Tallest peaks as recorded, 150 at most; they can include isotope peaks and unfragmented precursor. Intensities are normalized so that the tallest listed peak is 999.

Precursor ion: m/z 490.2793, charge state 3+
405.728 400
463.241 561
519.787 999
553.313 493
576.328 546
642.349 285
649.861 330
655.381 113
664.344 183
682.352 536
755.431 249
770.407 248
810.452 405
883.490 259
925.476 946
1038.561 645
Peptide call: GLFIIDKEGVIQH, probability 99%
Mass error: +5.1 ppm; Cleavages seen: 7 of 12; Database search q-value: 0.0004; Precursor neutral mass: 1467.816 Da; Termini: one end was not made by the enzyme; Order not shown by the fragments: G1-L2, G9-H13
Fragment annotation:
553.31	y5+
682.35	y6+
810.45	y7+
405.73	y7++
925.48	y8+
463.24	y8++
1038.56	y9+
519.79	y9++
576.33	y10++
649.86	y11++
664.34	y6-H2O+

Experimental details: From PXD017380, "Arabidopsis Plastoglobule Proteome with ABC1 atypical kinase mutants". Origin (species): Arabidopsis thaliana. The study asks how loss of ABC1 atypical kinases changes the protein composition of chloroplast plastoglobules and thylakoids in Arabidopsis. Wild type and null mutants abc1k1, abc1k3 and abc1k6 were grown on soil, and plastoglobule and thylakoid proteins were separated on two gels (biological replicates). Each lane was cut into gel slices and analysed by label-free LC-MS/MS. Conditions of this sample: strain: Col-0; time: 2.5 weeks growth; medium: soil, 16 hour photoperiod. Digestion protease: trypsin. MS/MS acquired on Q Exactive.